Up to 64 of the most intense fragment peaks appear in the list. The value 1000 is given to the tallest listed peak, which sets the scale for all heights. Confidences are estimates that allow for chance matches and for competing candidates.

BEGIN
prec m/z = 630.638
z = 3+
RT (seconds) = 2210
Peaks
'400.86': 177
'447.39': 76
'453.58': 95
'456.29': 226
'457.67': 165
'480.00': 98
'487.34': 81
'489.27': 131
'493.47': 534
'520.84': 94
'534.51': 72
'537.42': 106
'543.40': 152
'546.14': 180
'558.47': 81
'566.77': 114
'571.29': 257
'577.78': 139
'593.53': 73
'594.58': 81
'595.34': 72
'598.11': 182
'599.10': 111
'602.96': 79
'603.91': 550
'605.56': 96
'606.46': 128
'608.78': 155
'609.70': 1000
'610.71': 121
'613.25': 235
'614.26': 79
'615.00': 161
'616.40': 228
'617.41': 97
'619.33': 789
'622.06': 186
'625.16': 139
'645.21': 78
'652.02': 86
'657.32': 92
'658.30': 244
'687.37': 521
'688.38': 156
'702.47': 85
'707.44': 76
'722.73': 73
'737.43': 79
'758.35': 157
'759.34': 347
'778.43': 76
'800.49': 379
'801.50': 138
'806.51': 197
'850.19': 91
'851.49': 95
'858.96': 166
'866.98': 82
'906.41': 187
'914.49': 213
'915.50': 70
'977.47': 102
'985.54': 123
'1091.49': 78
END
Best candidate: [+229.1629]-AADEALNAM[+15.9949]TSNGSHR 99%
Bonds covered: 10 of 15 | Source protein: Stromal interaction molecule 1 (STIM1, Q13586) | Position in protein: 543-558 | Organism: Homo sapiens | Order taken from the database: A1-A2, S11-N12, G13-R16
Peak assignments: 456.29 (y4) | 487.34 (b3) | 493.47 (b8^2+) | 566.77 (b9^2+) | 593.53 (y11-H2O^2+) | 616.40 (b4) | 652.02 (b11-H2O^2+) | 657.32 (y6) | 687.37 (b5) | 688.38 (b5 isotope) | 702.47 (y13^2+) | 737.43 (b13-H2O^2+) | 758.35 (y7) | 759.34 (y14^2+) | 800.49 (b6) | 801.50 (b6 isotope) | 914.49 (b7) | 915.50 (b7 isotope) | 985.54 (b8)

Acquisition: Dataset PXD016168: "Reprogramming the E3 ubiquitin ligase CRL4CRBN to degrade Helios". Organism(s): Homo sapiens. Sample details: run type: fraction series; strain: Jurkat; material: cells; health: T-cell acute lymphoblastic leukemia cell line; time: 4 hours; tmt channels: vehicle (DMSO) x3, ALV1 1 µM, ALV2 1 µM; fraction: 9. Protease: trypsin. Which instrument and fragmentation? Orbitrap Fusion Lumos and CID. Fragment m/z values are accurate only to about 0.5.